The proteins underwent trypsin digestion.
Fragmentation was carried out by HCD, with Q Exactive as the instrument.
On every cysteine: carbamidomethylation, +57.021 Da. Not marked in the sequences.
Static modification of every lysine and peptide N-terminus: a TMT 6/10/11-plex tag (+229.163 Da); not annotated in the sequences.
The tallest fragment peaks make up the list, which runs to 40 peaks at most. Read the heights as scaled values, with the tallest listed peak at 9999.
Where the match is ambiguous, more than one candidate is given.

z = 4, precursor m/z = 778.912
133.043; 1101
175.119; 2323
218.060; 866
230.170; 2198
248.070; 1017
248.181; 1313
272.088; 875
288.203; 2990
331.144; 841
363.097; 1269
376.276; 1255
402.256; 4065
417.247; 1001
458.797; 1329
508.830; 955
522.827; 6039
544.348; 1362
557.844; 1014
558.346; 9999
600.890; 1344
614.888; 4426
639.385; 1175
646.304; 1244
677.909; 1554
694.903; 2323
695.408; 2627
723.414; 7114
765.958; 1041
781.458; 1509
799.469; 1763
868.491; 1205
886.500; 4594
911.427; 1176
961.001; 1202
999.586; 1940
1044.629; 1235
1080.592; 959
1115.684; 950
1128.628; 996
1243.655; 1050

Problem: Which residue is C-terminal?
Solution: It is arginine (R).

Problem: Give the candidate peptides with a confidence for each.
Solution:
1) TKDLQAICGISCDELSSM(ox)VLELR - probable, 90%

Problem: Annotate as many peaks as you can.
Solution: 133.043 = imm. C(cam), 175.119 = y1, 218.060 = internal CG, 230.170 = tag ion, 248.070 = internal SC, 288.203 = y2, 331.144 = internal ICG, 363.097 = internal SCD, 402.256 = b3^2+, 417.247 = y3, 458.797 = b4^2+, 522.827 = b5^2+, 558.346 = b6^2+, 614.888 = b7^2+, 694.903 = b8^2+, 695.408 = b8^2+ M+1, 723.414 = b9^2+, 799.469 = y7-64, 886.500 = y8-64, 961.001 = b13^2+, 999.586 = y9-64, 1115.684 = b6, 1128.628 = y10-64, 1243.655 = y11-64

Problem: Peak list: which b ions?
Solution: b3, b4, b5, b6, b7, b8, b9 and b13.

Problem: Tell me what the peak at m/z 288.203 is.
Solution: The identity of the m/z 288.203 peak is y2: the last 2 residues (LR), charge 1+.